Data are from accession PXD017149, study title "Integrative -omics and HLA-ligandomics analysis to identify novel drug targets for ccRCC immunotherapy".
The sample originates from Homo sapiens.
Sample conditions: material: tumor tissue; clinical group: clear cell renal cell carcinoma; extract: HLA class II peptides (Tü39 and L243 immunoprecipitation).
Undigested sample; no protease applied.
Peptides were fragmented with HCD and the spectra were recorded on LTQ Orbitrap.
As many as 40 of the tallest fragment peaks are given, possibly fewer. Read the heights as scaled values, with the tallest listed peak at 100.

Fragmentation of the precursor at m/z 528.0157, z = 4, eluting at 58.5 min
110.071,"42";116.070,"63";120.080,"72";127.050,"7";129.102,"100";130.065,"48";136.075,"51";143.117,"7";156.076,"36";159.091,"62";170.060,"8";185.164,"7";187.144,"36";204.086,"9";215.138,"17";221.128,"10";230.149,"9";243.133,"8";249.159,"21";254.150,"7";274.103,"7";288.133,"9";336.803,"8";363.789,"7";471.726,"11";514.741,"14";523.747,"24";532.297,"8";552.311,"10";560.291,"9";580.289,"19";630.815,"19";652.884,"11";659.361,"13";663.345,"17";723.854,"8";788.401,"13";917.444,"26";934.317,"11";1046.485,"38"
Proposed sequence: TKGTFQWTIEEEVRFTH
Probability: 99%
Modifications: none
Calculated monoisotopic mass: 2108.0327 Da
Precursor error: +0.5 ppm
Explained intensity: 54%
Cleavages seen: 10 of 16
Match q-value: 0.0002
Order taken from the database: T1-K2, G3-Q6, R14-T16
Marked peaks: {"immonium H": 110.071, "immonium F": 120.080, "y(1)": 156.076, "immonium W": 159.091, "int. TI-CO": 187.144, "int. TI": 215.138, "b(2)": 230.149, "int. IE": 243.133, "int. WT": 288.133, "y(8)-H2O++": 514.741, "y(8)++": 523.747, "y(4)": 560.291, "y(9)++": 580.289, "y(10)++": 630.815, "y(5)": 659.361, "b(6)": 663.345, "y(11)++": 723.854, "y(6)": 788.401, "y(7)": 917.444, "y(8)": 1046.485}